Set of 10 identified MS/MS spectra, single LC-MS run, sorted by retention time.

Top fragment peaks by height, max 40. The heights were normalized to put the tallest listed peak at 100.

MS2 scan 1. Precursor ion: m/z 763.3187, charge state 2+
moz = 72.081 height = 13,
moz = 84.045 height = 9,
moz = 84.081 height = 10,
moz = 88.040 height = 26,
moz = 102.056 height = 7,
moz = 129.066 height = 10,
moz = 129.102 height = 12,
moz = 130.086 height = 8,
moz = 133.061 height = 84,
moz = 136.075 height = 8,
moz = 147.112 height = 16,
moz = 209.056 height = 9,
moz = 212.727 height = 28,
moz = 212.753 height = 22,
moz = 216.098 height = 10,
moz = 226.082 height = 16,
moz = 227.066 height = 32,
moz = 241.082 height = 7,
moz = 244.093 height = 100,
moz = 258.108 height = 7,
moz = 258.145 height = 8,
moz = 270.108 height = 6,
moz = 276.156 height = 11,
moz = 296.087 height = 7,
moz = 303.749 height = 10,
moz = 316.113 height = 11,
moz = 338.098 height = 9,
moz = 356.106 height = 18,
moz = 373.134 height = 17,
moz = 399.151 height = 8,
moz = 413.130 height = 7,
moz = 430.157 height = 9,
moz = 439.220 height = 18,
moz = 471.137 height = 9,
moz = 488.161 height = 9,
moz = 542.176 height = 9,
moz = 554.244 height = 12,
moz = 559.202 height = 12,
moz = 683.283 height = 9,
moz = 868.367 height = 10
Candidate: DQEDAVGQEDYEK
Certainty: near certain, 98%
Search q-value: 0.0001
Protein: ATP-binding subunit ClpA (ClpA) (FTRO_0080070, A0A3F3H4L1)
Protein positions: 351-363
Measured neutral mass: 1524.623 Da
Residues whose order the peaks leave open: D1-Q2, G7-Q8
Matched peaks: 244.093 b2, 227.066 b2-17, 88.040 a1, 439.220 y3, 356.106 b3-17, 373.134 b3, 147.112 y1, 226.082 b2-18, 72.081 imm V, 559.202 b5, 554.244 y4, 129.102 y1-18, 276.156 y2, 316.113 int EDA, 868.367 y7, 216.098 a2, 84.081 imm K-17, 84.045 imm E-18, 542.176 b5-17, 683.283 y5, 471.137 b4-17, 488.161 b4, 430.157 int GQED, 136.075 imm Y, 130.086 y1-17, 258.145 y2-18, 102.056 imm E, 258.108 int QE

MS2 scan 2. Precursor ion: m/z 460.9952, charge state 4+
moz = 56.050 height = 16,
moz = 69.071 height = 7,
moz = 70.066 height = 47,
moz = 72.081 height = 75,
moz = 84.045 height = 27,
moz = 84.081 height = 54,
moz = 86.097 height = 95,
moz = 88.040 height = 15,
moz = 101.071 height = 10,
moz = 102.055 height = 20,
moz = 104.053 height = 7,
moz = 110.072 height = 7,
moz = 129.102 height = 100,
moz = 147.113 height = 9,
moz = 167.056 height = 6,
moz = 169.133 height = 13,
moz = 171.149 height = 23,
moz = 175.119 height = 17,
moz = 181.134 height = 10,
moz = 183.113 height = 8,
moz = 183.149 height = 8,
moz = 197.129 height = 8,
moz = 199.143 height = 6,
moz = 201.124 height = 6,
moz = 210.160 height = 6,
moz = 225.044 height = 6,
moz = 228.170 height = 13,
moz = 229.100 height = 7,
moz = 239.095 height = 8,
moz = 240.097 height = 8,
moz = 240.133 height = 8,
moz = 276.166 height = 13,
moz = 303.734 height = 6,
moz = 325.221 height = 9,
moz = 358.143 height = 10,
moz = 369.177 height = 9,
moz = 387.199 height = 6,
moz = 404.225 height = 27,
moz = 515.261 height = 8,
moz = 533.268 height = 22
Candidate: KVPVGDDQKPMIEQTR
Certainty: very likely, 90%
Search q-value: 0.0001
Measured neutral mass: 1839.952 Da
Residues whose order the peaks leave open: K1-V2, V4-I12
Matched peaks: 86.097 imm L/I, 72.081 imm V, 84.081 imm K-17, 70.066 imm P, 404.225 y3, 84.045 imm E-18, 533.268 y4, 102.055 imm E, 175.119 y1, 88.040 imm D, 228.170 b2, 169.133 int VP-28, 276.166 y2, 101.071 imm Q, 369.177 int PVGD, 325.221 b3, 197.129 int VP, 515.261 y4-18, 104.053 imm M, 229.100 int PM, 387.199 y3-17, 210.160 b2-18

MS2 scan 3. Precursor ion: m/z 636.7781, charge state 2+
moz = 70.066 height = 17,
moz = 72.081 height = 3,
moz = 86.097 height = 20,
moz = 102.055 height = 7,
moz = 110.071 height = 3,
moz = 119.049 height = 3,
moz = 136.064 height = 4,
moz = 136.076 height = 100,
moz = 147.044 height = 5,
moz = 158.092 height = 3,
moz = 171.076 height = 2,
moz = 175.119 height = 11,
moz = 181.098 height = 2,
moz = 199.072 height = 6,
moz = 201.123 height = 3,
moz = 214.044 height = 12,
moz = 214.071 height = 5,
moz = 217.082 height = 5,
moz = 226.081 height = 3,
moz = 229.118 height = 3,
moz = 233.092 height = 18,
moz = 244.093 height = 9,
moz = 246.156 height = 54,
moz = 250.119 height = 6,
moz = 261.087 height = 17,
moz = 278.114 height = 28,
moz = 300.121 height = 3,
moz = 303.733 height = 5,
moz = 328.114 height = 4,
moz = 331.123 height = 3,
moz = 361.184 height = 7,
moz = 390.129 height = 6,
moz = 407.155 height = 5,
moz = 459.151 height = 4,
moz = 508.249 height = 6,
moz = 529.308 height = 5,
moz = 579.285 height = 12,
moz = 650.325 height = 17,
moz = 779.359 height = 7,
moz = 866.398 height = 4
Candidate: YNESEAAFDAR
Certainty: near certain, 99%
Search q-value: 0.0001
Protein: ABC-type quaternary amine transporter (FTRO_0050900, A0A3F3H3T1)
Protein positions: 347-357
Measured neutral mass: 1271.542 Da
Residues whose order the peaks leave open: Y1-N2
Matched peaks: 136.076 imm Y, 246.156 y2, 278.114 b2, 650.325 y6, 261.087 b2-17, 579.285 y5, 175.119 y1, 244.093 int NE, 102.055 imm E, 779.359 y7, 361.184 y3, 199.072 int ES-18, 508.249 y4, 250.119 a2, 390.129 b3-17, 407.155 b3, 217.082 int ES, 866.398 y8, 226.081 int NE-18, 331.123 int NES, 158.092 y1-17

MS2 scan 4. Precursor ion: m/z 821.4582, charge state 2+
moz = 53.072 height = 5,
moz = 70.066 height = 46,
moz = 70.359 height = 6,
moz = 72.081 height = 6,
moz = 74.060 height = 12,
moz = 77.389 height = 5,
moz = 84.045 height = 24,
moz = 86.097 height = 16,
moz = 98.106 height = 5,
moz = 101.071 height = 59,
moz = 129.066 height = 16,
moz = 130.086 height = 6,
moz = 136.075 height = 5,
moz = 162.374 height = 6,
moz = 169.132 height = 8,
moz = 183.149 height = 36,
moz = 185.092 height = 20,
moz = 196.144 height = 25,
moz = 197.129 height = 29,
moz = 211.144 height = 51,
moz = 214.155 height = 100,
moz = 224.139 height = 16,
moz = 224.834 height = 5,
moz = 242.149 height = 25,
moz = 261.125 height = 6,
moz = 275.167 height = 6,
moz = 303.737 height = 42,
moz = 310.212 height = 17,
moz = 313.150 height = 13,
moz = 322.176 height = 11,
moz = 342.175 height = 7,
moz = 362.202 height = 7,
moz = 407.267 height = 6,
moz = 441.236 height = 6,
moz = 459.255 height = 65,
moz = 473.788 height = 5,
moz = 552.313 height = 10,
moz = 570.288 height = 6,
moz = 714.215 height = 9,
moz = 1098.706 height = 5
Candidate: QIPLVNQVYQPSQK
Certainty: very likely, 90%
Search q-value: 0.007
Measured neutral mass: 1640.902 Da
Residues whose order the peaks leave open: Q1-I2, P3-Q10, Q13-K14
Matched peaks: 214.155 a2, 459.255 y4, 101.071 a1, 211.144 int IP, 70.066 imm P, 183.149 int IP-28, 242.149 b2, 84.045 imm Q-17, 185.092 int PS, 310.212 int PLV, 224.139 b2-18, 86.097 imm L/I, 313.150 int QPS, 322.176 b3-17, 552.313 int PLVNQ, 342.175 int VNQ, 362.202 y3, 570.288 y5-17, 130.086 y1-17, 72.081 imm V, 275.167 y2, 136.075 imm Y

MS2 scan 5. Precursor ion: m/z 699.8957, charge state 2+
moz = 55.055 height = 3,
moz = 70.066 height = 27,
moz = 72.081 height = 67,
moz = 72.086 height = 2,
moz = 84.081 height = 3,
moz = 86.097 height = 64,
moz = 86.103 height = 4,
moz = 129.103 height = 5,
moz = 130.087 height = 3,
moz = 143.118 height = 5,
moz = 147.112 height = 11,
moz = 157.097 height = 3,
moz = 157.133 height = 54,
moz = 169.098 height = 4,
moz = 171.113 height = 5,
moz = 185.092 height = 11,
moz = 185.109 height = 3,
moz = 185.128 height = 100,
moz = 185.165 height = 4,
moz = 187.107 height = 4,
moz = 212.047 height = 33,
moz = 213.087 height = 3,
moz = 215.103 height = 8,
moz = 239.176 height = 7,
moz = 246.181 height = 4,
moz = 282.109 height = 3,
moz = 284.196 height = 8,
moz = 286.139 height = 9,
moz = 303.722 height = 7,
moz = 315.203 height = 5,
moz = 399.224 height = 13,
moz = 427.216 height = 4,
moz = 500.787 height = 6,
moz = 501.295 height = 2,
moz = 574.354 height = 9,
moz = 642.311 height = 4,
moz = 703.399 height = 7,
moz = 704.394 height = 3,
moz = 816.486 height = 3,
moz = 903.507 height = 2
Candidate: LAVDPSIESQIVK
Certainty: near certain, 99%
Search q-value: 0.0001
Protein: DUF1542 domain-containing protein (FTRO_0010680, A0A3F3GW66)
Protein positions: 216-228
Measured neutral mass: 1397.777 Da
Residues whose order the peaks leave open: L1-A2, S9-I11
Matched peaks: 185.128 b2, 72.081 imm V, 86.097 imm L/I, 157.133 a2, 70.066 imm P, 399.224 b4, 185.092 int PS, 147.112 y1, 286.139 int AVD, 574.354 y5, 215.103 int VD, 284.196 b3, 703.399 y6, 500.787 y9^2, 129.103 y1-18, 143.118 int AV-28, 171.113 int AV, 246.181 y2, 187.107 int VD-28, 427.216 int PSIE, 642.311 int PSIESQ, 130.087 y1-17, 157.097 int PS-28, 816.486 y7, 213.087 int DP, 84.081 imm K-17, 903.507 y8

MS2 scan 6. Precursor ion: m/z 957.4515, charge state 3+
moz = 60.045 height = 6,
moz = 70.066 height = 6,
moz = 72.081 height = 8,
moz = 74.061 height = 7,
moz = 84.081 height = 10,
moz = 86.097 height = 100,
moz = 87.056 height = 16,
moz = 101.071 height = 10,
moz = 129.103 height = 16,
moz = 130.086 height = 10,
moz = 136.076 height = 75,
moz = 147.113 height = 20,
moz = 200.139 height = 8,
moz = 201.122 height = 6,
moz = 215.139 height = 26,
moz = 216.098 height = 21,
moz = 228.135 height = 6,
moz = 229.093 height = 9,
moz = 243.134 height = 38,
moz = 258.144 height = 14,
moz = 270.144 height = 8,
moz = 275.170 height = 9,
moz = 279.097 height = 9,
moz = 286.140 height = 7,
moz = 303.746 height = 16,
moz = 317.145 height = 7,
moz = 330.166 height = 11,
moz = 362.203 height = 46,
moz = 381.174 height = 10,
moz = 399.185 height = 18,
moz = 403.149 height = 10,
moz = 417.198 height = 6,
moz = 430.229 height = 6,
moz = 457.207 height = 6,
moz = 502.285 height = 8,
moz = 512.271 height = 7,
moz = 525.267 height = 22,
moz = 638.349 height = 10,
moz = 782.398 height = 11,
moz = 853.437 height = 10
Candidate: LESSLSQTTNIYDSSNNYAGSLYSQK
Certainty: very likely, 90%
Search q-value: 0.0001
Measured neutral mass: 2869.333 Da
Residues whose order the peaks leave open: L1-E2, L5-Y18, G20-S21
Matched peaks: 86.097 imm L/I, 136.076 imm Y, 362.203 y3, 243.134 b2, 215.139 a2, 525.267 y4, 216.098 int SQ, 147.113 y1, 399.185 b4-18, 87.056 imm N, 129.103 y1-18, 258.144 y2-17, 782.398 y7, 330.166 b3, 84.081 imm K-17, 101.071 imm Q, 130.086 y1-17, 853.437 y8, 638.349 y5, 229.093 int NN, 279.097 int YD, 275.170 y2, 200.139 int NI-28, 512.271 b5-18, 74.061 y1^2, 317.145 int SQT, 228.135 int NI, 201.122 int SL, 60.045 imm S, 417.198 b4, 430.229 int LSQT

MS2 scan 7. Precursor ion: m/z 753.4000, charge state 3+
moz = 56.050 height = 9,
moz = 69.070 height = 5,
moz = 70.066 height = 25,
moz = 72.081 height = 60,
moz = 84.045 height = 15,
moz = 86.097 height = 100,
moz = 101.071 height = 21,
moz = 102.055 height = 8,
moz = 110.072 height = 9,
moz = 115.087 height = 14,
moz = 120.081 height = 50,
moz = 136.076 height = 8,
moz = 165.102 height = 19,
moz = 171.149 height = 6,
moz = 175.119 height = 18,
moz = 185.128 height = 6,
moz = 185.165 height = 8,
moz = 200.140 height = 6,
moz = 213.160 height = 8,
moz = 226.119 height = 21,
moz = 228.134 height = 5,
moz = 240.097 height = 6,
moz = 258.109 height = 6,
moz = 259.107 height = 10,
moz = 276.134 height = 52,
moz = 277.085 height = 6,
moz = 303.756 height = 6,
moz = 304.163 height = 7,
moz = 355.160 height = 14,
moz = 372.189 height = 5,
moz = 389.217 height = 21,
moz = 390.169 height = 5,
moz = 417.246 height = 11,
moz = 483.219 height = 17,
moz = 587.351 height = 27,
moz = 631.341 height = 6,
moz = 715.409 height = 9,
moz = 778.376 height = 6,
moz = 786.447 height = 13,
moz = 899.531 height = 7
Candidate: FQLLEM[+15.9949]PQEQVIAQGLIER
Certainty: near certain, 99%
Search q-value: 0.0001
Protein: Acetate kinase (ackA, A0A3F3GYV1)
Protein positions: 16-34
Measured neutral mass: 2257.178 Da
Residues whose order the peaks leave open: F1-Q2, L4-E5, P7-V11, G15-L16
Matched peaks: 86.097 imm L/I, 72.081 imm V, 276.134 b2, 120.081 imm F, 587.351 y5, 70.066 imm P, 389.217 b3, 101.071 imm Q, 226.119 int PQ, 175.119 y1, 483.219 int PQEQ, 84.045 imm E-18, 355.160 int PQE, 786.447 y7, 417.246 y3, 259.107 b2-17, 715.409 y6, 185.165 int VI-28, 213.160 int VI, 102.055 imm E, 304.163 y2, 899.531 y8, 240.097 int QE-18, 200.140 int QV-28, 277.085 int EM[+15.9949], 778.376 b6, 631.341 b5, 258.109 int QE, 185.128 int IA, 228.134 int QV, 372.189 b3-17, 390.169 int LEM[+15.9949]

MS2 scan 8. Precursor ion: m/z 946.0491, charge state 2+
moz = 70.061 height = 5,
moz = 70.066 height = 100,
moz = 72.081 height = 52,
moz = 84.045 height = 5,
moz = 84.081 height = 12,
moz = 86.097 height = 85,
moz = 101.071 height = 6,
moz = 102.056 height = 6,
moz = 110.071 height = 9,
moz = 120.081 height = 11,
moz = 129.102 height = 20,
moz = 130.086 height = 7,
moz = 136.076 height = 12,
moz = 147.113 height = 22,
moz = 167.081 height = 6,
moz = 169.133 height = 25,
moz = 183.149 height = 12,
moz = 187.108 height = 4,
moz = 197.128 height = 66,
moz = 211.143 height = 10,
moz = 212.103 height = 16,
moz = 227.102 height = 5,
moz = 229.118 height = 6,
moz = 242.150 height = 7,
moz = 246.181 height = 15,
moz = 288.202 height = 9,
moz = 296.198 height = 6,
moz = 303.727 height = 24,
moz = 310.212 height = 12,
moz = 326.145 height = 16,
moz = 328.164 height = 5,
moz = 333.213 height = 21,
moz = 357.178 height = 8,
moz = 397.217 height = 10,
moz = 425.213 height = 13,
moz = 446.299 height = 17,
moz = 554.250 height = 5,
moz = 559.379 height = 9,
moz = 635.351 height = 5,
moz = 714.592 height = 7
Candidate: VPLPNNVEIQVEILSVK
Certainty: near certain, 99%
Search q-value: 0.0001
Protein: Transcription elongation factor GreA (greA, A0A3F3H8M5)
Protein positions: 143-159
Measured neutral mass: 1890.084 Da
Residues whose order the peaks leave open: V1-P2, P4-N6, V7-E12
Matched peaks: 70.066 imm P, 86.097 imm L/I, 197.128 b2, 72.081 imm V, 169.133 a2, 147.113 y1, 333.213 y3, 129.102 y1-18, 446.299 y4, 212.103 int PN, 326.145 int PNN, 246.181 y2, 425.213 int PNNV, 183.149 int PL-28, 84.081 imm K-17, 310.212 b3, 211.143 int PL, 559.379 y5, 357.178 int QVE, 242.150 int IQ, 130.086 y1-17, 101.071 imm Q, 102.056 imm E, 229.118 int VE, 328.164 int NNV, 635.351 b6, 84.045 imm E-18, 187.108 int SV

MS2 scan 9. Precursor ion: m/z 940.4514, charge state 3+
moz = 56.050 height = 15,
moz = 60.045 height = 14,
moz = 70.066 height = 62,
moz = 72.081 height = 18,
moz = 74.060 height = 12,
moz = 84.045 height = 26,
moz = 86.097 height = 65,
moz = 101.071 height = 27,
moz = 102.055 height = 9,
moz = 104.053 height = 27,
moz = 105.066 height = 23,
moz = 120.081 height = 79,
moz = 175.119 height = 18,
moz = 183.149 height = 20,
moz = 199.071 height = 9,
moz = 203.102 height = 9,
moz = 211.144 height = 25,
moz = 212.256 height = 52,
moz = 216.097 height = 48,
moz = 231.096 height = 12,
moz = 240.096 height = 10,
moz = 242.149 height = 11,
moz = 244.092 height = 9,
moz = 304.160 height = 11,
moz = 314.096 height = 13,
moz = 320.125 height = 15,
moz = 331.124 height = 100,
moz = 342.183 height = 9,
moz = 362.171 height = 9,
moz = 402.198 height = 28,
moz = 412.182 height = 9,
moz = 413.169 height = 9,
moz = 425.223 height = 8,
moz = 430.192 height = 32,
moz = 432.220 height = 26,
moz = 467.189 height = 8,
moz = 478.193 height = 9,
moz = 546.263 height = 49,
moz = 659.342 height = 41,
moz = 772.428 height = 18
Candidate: SQDVFFGDFPLMTEQGTFIINGAER
Certainty: very likely, 90%
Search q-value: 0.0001
Protein: DNA-directed RNA polymerase subunit beta (rpoB, A0A3F3HHE0)
Protein positions: 108-132
Measured neutral mass: 2818.332 Da
Residues whose order the peaks leave open: S1-Q2, F5-F18, G22-A23
Matched peaks: 331.124 b3, 120.081 imm F, 86.097 imm L/I, 70.066 imm P, 546.263 y5, 216.097 b2, 659.342 y6, 430.192 b4, 402.198 a4, 104.053 imm M, 101.071 imm Q, 432.220 y4, 84.045 imm E-18, 211.144 int PL, 183.149 int PL-28, 72.081 imm V, 175.119 y1, 772.428 y7, 320.125 int FGD, 60.045 a1, 314.096 b3-17, 74.060 imm T, 231.096 int TE, 304.160 y2, 244.092 int QD, 203.102 int TE-28, 413.169 b4-17, 199.071 b2-17, 102.055 imm E, 362.171 int DVF, 342.183 int PLM, 412.182 b4-18, 467.189 int FFGD

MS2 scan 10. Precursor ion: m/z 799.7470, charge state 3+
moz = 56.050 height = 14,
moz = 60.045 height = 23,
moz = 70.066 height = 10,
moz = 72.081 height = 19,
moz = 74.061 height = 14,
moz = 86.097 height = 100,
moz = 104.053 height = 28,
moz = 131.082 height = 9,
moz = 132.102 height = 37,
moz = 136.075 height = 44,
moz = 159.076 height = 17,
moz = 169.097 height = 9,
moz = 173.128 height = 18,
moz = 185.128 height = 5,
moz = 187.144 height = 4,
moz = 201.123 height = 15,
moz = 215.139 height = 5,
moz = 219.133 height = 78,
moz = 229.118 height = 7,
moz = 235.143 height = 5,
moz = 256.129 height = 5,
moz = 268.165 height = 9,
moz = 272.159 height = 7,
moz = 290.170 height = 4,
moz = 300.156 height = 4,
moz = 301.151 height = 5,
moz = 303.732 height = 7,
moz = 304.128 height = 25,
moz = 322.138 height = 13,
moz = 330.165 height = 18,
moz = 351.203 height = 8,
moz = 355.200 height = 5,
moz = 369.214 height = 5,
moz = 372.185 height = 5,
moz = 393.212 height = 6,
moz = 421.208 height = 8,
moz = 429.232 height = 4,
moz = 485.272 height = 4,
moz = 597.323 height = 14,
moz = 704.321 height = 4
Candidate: GTYVSNVALSSTMSPAVTLDLASL
Certainty: very likely, 90%
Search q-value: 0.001
Protein: Large ribosomal subunit protein uL1 (rplA, A0A3F3H4S8)
Protein positions: 207-230
Measured neutral mass: 2396.219 Da
Residues whose order the peaks leave open: G1-T2, S5-L21
Matched peaks: 86.097 imm L/I, 219.133 y2, 136.075 imm Y, 132.102 y1, 104.053 imm M, 304.128 b3-18, 60.045 imm S, 72.081 imm V, 330.165 int TLD, 159.076 b2, 201.123 y2-18, 74.061 imm T, 597.323 int PAVTLD, 322.138 b3, 70.066 imm P, 169.097 int PA, 131.082 a2, 268.165 int PAV, 421.208 b4, 229.118 int LD, 272.159 y3-18, 393.212 a4, 369.214 int PAVT, 185.128 int AL, 215.139 int TL, 301.151 int VSN, 256.129 int SPA, 355.200 int SPAV, 372.185 int SNVA, 290.170 y3, 704.321 b7-17, 187.144 int TL-28, 429.232 int VTLD, 300.156 int DLA

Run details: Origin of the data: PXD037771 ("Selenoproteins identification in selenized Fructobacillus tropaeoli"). Organism(s): Fructobacillus tropaeoli. Sample conditions: strain: CRL 2034; material: cell-free extract; medium: MRSf; time: 24 h growth; extract: size-exclusion chromatography selenium peak fraction, trypsin digest. Digestion was done with trypsin. How were the spectra acquired? On Q Exactive HF, using HCD.